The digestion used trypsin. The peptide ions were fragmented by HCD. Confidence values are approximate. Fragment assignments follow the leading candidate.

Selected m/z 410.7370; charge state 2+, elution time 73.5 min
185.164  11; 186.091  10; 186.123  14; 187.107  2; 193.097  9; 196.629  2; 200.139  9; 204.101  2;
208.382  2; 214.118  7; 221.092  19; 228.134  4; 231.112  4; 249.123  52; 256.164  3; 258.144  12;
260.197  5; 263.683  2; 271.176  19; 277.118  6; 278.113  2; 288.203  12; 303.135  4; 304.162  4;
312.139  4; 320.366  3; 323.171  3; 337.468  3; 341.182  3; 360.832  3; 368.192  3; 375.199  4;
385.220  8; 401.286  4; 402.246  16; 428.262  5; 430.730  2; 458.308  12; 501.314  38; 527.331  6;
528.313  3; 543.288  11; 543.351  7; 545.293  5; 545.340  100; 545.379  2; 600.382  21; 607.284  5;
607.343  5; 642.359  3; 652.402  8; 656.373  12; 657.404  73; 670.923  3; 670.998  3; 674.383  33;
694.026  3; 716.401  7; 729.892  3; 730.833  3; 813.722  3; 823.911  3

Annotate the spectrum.
- y2, 288.203
- y3, 402.246
- y4, 501.314
- y5, 600.382
- y6, 657.404
- b2, 221.092
- y2-NH3, 271.176
- y3-NH3, 385.220
- a2, 193.097
- internal GVV, 256.164

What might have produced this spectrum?
YGVVNIR - 99%
Probable second peptide in the scan: FESGIIR (2+), giving b2 277.118, y3 401.286, y4 458.308, y5 545.340, y6 674.383